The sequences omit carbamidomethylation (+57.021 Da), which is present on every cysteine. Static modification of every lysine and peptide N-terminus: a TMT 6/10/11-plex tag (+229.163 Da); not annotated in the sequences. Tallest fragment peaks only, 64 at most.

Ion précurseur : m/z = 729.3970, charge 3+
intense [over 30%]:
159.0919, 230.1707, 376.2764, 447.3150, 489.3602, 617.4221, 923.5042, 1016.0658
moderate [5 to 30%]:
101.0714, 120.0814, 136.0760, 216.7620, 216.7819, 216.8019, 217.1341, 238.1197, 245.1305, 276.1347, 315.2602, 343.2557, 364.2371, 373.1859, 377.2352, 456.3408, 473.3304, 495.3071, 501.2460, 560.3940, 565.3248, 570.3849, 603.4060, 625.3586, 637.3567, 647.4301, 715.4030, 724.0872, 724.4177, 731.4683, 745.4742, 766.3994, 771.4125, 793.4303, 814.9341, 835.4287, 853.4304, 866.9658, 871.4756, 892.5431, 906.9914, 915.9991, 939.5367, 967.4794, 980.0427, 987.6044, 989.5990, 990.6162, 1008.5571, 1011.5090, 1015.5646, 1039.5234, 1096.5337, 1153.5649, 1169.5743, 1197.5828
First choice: FPYESWGTPFQQLK (very high)
PTMs: only the fixed ones; Monoisotopic mass: 2185.1614 Da; Mass error: +3.6 ppm; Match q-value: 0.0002; Taxon: Rattus norvegicus; Precursor neutral mass: 2185.169 Da; Residues whose order the peaks leave open: P2-Y3, W6-G7
Identified fragments:
101.07 → immonium Q
120.08 → immonium F
136.08 → immonium Y
159.09 → immonium W
230.17 → intact tag
373.19 → int(PFQ)
376.28 → y1
377.24 → b1
489.36 → y2
495.31 → y6++
501.25 → int(PFQQ)
617.42 → y3
637.36 → b3
745.47 → y4
766.40 → b4
835.43 → b5-H2O
853.43 → b5
892.54 → y5
989.60 → y6
1096.53 → b7
1197.58 → b8

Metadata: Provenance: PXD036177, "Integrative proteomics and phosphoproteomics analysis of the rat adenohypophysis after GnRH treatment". This one is from Rattus norvegicus. The sample: material: adenohypophysis; multiplexed conditions: negative control and GnRH (gonadorelin) treated. The digestion used trypsin. Instrument used: Q Exactive HF. Fragmentation used: HCD.